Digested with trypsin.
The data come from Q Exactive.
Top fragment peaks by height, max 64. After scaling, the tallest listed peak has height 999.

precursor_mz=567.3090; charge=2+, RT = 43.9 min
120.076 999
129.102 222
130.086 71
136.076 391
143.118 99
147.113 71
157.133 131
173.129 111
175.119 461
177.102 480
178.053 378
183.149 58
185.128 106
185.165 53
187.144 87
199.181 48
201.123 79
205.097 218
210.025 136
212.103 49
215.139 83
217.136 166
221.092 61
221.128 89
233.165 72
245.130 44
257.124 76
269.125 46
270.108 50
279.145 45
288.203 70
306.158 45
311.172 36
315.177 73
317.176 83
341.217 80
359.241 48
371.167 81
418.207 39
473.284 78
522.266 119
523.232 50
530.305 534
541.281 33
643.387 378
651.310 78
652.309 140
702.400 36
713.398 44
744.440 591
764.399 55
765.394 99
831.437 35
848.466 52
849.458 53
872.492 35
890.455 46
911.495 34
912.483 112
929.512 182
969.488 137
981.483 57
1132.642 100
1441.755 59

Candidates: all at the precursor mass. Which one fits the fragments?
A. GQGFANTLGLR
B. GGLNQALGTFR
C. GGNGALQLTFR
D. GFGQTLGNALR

Option D: GFGQTLGNALR. Count of matched b and y ions: 3 for A, 2 for B, 1 for C and 10 for D.

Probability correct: 0.99
Peak identities: 175.119 y1; 177.102 a2; 205.097 b2; 288.203 y2; 359.241 y3; 473.284 y4; 530.305 y5; 643.387 y6; 744.440 y7; 872.492 y8; 911.495 y9-H2O; 912.483 y9-NH3; 929.512 y9